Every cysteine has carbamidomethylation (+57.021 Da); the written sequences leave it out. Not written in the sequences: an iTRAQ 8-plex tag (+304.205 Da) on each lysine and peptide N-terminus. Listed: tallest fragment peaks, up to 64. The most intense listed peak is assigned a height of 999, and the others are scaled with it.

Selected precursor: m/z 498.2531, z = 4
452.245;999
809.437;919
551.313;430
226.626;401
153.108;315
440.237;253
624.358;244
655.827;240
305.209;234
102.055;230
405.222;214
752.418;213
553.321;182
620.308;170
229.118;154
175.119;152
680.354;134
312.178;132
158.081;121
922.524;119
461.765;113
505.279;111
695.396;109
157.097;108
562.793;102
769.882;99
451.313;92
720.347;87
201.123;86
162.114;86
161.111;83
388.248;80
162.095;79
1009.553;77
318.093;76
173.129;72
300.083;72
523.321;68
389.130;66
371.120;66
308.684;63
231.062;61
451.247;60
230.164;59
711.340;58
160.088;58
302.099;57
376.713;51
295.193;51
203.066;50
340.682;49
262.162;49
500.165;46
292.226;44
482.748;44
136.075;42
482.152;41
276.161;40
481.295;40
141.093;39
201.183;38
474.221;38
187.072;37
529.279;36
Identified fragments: 102.055 = immonium E | 173.129 = internal SL-CO | 175.119 = y(1)+ | 187.072 = internal AD | 201.123 = internal SL | 203.066 = internal DS | 229.118 = internal VE | 231.062 = internal DD | 300.083 = internal DDS-H2O | 302.099 = internal ADD | 312.178 = y(2)+ | 318.093 = internal DDS | 376.713 = y(7)++ | 389.130 = internal ADDS | 405.222 = y(8)++ | 440.237 = y(3)+ | 452.245 = b(1)+ | 461.765 = y(9)++ | 505.279 = y(10)++ | 523.321 = a(2)+ | 551.313 = b(2)+ | 553.321 = y(4)+ | 562.793 = y(11)++ | 620.308 = y(12)++ | 624.358 = y(5)+ | 655.827 = y(13)++ | 680.354 = b(3)+ | 695.396 = y(6)+ | 711.340 = y(14)-H2O++ | 720.347 = y(14)++ | 752.418 = y(7)+ | 769.882 = y(15)++ | 809.437 = y(8)+ | 922.524 = y(9)+ | 1009.553 = y(10)+
Proposed peptides:
1) M(+15.99)VEADDSLGGAAIQHR	confident, 99%
Modifications: oxidation on M1 | Mass error: -3.0 ppm | Share of listed intensity explained: 71% | Cleavages seen: 15 of 15 | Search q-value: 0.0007 | Taxon: Phaeodactylum tricornutum

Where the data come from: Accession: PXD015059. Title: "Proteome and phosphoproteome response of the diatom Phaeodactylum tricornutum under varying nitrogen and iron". Sample from Phaeodactylum tricornutum. The sample: material: cells. Enzyme: trypsin. The measurements were made on LTQ Orbitrap Velos.